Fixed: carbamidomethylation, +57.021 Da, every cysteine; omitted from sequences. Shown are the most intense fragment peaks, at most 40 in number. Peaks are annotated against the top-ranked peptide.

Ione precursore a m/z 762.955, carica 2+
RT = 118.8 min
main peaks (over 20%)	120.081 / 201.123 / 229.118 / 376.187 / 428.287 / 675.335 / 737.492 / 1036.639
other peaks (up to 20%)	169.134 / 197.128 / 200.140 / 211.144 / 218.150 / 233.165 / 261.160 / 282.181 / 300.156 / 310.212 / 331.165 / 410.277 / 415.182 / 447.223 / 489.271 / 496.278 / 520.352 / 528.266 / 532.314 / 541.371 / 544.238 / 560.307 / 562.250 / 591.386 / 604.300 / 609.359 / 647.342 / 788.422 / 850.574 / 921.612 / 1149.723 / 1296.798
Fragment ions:
y2 +AK	218.150
y4 +PL	428.287
y5 +I	541.371
y7 +PV	737.492
y8 +L	850.574
y9 +A	921.612
y10 +D	1036.639
y11 +I	1149.723
y12 +F	1296.798
b2 +DI	229.118
b3 +F	376.187
b4 +I	489.271
b5 +D	604.300
b6 +A	675.335
b7 +L	788.422
y2-H2O	200.140
y4-H2O	410.277
a2	201.123
a6	647.342
internal PV-CO	169.134
internal PV	197.128
internal LP	211.144
internal IF-CO	233.165
internal IF	261.160
internal ALP	282.181
internal IDA	300.156
internal LPV	310.212
internal FIDA	447.223
internal PVIPL	520.352
internal PVIPLA	591.386
imm. F	120.081
Top hit: DIFIDALPVIPLAK (secure, 99%)
Molecular formula: C74H121N15O19
Explained intensity: 91%
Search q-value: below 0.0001
From protein: Amidase enhancer (lytB, Q02113)
Measured neutral mass: 1523.895 Da

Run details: Species listed for the study: Escherichia coli and Bacillus subtilis subsp. subtilis 6051-HGW. Sample conditions: strain: ATCC 6051; material: cells; medium: Bacillus minimal medium with glucose; treatment: glucose-2-13C labeling; dose: 0% 13C2 glucose (natural abundance). Digestion enzyme: trypsin. MS/MS on Q Exactive Plus, fragmentation by HCD.